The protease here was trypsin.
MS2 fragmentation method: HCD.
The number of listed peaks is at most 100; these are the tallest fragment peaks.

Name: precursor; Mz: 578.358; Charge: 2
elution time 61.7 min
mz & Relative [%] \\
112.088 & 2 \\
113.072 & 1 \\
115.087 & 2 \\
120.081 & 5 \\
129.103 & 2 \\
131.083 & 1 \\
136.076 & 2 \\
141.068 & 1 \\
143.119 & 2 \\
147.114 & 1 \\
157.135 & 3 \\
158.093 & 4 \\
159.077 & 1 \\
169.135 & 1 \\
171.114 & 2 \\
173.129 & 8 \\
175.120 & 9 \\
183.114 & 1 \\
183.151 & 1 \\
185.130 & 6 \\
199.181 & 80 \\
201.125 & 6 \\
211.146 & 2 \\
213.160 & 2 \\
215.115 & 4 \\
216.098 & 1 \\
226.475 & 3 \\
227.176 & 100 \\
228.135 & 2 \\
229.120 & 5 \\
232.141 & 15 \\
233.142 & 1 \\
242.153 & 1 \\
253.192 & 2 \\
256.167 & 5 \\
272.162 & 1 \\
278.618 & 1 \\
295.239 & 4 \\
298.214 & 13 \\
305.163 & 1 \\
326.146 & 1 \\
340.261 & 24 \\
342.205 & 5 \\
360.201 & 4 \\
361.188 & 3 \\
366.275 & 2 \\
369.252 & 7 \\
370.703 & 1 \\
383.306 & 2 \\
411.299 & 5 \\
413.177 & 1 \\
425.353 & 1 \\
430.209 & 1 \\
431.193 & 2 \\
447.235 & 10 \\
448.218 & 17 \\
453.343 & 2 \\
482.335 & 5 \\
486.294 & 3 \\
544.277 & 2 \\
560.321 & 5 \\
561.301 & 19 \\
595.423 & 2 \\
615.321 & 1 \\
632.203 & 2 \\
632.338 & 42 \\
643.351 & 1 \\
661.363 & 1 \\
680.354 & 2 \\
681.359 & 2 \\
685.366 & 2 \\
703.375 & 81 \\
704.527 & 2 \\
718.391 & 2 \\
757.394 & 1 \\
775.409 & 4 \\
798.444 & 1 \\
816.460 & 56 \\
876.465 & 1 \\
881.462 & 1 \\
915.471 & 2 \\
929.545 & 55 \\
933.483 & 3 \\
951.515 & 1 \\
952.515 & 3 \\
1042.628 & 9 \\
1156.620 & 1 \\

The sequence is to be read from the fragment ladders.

Charge 2+ and m/z 578.358 put the neutral mass of the precursor at 1154.701 Da.

y series, C-terminal end first, starting from the mass of water plus a proton (19.018):
y1 175.120: +156.102 = R
y2 232.141: +57.021 = G
y3 361.188: +129.047 = E
y4 448.218: +87.030 = S
y5 561.301: +113.083 = L/I
y6 632.338: +71.037 = A
y7 703.375: +71.037 = A
y8 816.460: +113.085 = L/I
y9 929.545: +113.085 = L/I
y10 1042.628: +113.083 = L/I
Last y ion to whole peptide (MH+): 113.08 = L/I

b-ion ladder, read starting at the N-terminus, from a single proton (1.007):
b2 227.176: +226.169 = tentatively L/I + L/I
b3 340.261: +113.085 = L/I
b4 453.343: +113.082 = L/I
b6 595.423: +142.080 = tentatively A + A

Answer: the peptide is ILLLAALSEGR, with calculated mass 1154.702 Da. The steps do not tell L from I, so the letters chosen there are not shown by the ladders.

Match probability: 0.99
Explained peaks:
| m/z | ion |
|---|---|
| 227.176 | b2 |
| 703.375 | y7 |
| 199.181 | a2 |
| 816.460 | y8 |
| 929.545 | y9 |
| 632.338 | y6 |
| 340.261 | b3 |
| 561.301 | y5 |
| 448.218 | y4 |
| 232.141 | y2 |
| 298.214 | int(LLA) |
| 175.120 | y1 |
| 1042.628 | y10 |
| 173.129 | int(LS-CO) |
| 369.252 | int(LLAA) |
| 185.130 | int(LA) |
| 201.125 | int(LS) |
| 411.299 | int(LLLA) |
| 256.167 | int(LAA) |
| 158.093 | y1-NH3 |
| 215.115 | y2-NH3 |
| 361.188 | y3 |
| 157.135 | int(LA-CO) |
| 431.193 | y4-NH3 |
| 544.277 | y5-NH3 |
| 453.343 | b4 |
| 685.366 | y7-H2O |
| 112.088 | Imm-R-NH3 |
| 595.423 | b6 |
| 798.444 | y8-H2O |
| 183.114 | int(LS-H2O) |
| 272.162 | int(ALS) |
| 425.353 | a4 |
| 430.209 | y4-H2O |